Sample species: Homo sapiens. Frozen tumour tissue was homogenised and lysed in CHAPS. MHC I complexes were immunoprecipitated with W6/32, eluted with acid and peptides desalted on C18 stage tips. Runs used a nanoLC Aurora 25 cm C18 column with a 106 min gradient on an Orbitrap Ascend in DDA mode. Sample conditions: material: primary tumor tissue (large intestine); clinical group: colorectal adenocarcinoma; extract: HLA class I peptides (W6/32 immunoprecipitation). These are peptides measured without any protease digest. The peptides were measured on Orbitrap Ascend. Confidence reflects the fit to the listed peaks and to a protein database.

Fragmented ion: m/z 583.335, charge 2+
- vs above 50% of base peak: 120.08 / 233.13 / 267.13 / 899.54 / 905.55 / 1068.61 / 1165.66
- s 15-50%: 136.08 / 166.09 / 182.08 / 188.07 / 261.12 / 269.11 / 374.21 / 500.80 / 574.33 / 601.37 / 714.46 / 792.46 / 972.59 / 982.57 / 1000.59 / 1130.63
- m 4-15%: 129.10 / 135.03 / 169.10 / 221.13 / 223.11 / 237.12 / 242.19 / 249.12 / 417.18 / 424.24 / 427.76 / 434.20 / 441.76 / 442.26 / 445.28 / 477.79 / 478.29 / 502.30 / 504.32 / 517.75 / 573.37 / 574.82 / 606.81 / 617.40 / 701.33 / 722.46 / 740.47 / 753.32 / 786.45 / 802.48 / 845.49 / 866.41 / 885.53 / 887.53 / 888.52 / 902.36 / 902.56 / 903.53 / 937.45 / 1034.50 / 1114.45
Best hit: PYLKVLGQTF, probability 99%
Chemical formula: C57H88N12O14; Monoisotopic mass: 1164.6543 Da; Matched intensity: 73%; Bond coverage: 8 of 9; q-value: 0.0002; Taxon: Homo sapiens; Observed mass: 1164.655 Da
Marked peaks:
* 120.08 = F immonium
* 136.08 = Y immonium
* 166.09 = y1
* 233.13 = a2
* 242.19 = int. LK
* 249.12 = y2-H2O
* 261.12 = b2
* 267.13 = y2
* 374.21 = b3
* 434.20 = y4-H2O
* 441.76 = b8-NH3²⁺
* 500.80 = b9²⁺
* 502.30 = b4
* 504.32 = int. YLKV
* 573.37 = a5
* 574.33 = precursor-H2O²⁺
* 574.82 = precursor-NH3²⁺
* 601.37 = b5
* 714.46 = b6
* 792.46 = y7
* 888.52 = y8-NH3
* 899.54 = b8
* 905.55 = y8
* 972.59 = a9
* 982.57 = b9-H2O
* 1000.59 = b9
* 1068.61 = y9
* 1165.66 = precursor